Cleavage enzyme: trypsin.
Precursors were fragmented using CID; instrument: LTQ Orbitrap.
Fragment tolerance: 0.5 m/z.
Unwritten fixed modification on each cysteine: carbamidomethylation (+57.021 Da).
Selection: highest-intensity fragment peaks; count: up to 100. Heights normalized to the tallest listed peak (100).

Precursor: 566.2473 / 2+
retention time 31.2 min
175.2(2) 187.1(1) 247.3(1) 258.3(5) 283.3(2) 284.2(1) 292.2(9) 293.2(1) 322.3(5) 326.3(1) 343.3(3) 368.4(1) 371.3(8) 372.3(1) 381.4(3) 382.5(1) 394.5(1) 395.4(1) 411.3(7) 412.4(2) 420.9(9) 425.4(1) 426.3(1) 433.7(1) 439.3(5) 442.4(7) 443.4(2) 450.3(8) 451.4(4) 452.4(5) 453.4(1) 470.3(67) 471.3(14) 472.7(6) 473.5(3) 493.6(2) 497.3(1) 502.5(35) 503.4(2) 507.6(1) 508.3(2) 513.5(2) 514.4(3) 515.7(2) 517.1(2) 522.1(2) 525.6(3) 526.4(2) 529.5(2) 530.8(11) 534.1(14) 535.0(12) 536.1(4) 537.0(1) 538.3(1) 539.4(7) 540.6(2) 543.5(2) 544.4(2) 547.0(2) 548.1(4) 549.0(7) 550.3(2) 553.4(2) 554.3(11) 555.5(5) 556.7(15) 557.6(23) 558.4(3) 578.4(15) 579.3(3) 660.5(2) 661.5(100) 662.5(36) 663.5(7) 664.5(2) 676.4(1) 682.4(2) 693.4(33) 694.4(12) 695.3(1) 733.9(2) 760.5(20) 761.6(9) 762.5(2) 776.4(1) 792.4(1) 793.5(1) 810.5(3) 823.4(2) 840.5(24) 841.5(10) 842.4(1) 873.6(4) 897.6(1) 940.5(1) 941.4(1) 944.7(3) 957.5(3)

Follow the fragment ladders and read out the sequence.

The 2+ precursor at m/z 566.2473 corresponds to a neutral mass of 1130.480 Da.

Series: y; read from: C-terminus; start: water plus a proton (19.018):
y2 322.3: +303.3 = a gap (could be F + R, or M(+15.99) + R, in either order)
y3 450.3: +128.0 = K/Q
y4 578.4: +128.1 = K/Q
y5 693.4: +115.0 = D
y6 840.5: +147.1 = F
Interval from the last y ion to the full peptide (MH+): 291.0 = a gap (could be C(+57.02) + M, or K/Q + Y, in either order)

b-ion ladder, read starting at the N-terminus, from a single proton (1.007):
b? 292.2: +291.2 = a gap (could be C(+57.02) + M, or K/Q + Y, in either order)
b? 439.3: +147.1 = F
b? 554.3: +115.0 = D
b? 682.4: +128.1 = K/Q
b? 810.5: +128.1 = K/Q
b? 957.5: +147.0 = perhaps F, or M(+15.99)
Between the last b ion and the whole peptide (MH+ - H2O): 156.0 = R

These steps get as far as [291.2]FD(K/Q)(K/Q)[147.0]R, leaving the gaps open.

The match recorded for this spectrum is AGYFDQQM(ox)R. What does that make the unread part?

The gap of 291.2 is AGY, calculated 291.122.
The gap of 147.0 is M(ox), calculated 147.035.
The peptide's calculated mass is 1130.481 Da.

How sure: high
Fragment annotation: 322.3 (y2), 450.3 (y3), 578.4 (y4), 693.4 (y5), 840.5 (y6), 420.9 (y6^2), 502.5 (y7^2), 530.8 (y8^2), 292.2 (b3), 439.3 (b4), 554.3 (b5), 682.4 (b6), 810.5 (b7), 957.5 (b8), 411.3 (a4), 557.6 (p-H2O^2), 579.3 (y4 M+1), 694.4 (y5 M+1), 841.5 (y6 M+1)